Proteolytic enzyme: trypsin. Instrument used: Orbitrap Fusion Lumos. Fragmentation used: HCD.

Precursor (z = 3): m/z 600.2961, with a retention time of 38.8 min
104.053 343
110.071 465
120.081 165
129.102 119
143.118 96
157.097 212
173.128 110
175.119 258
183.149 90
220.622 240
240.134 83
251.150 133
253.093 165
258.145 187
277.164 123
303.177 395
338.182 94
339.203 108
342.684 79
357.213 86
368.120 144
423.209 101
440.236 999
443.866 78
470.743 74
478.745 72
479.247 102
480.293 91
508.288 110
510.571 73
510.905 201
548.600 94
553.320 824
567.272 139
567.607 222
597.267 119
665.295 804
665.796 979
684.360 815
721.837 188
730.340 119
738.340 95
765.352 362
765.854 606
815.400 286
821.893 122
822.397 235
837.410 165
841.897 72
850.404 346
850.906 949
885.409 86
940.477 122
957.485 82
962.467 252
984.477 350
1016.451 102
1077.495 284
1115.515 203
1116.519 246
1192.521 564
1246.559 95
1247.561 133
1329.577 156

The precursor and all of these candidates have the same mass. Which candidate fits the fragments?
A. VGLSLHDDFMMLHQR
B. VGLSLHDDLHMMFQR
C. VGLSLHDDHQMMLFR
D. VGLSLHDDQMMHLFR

Answer: A

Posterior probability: 99%
Annotation: {"immonium M": 104.053, "immonium H": 110.071, "immonium F": 120.081, "a2": 129.102, "b2": 157.097, "y1": 175.119, "y3++": 220.622, "int GLS-H2O": 240.134, "int LH": 251.150, "int HD": 253.093, "int GLS": 258.145, "y4++": 277.164, "y2": 303.177, "int SLH": 338.182, "b4-H2O": 339.203, "y5++": 342.684, "b4": 357.213, "int HDD": 368.120, "y3-NH3": 423.209, "y3": 440.236, "y12+++": 510.571, "y4": 553.320, "y14+++": 567.272, "y14+++ 13C": 567.607, "y10++": 665.295, "y10++ 13C": 665.796, "y5": 684.360, "y11++": 721.837, "y12++": 765.352, "y12++ 13C": 765.854, "y6": 815.400, "y13++": 821.893, "y13++ 13C": 822.397, "b8": 837.410, "y14-NH3++": 841.897, "y14++": 850.404, "y7": 962.467, "b9": 984.477, "y8": 1077.495, "b10": 1115.515, "b10 13C": 1116.519, "y9": 1192.521, "b11": 1246.559, "b11 13C": 1247.561, "y10": 1329.577}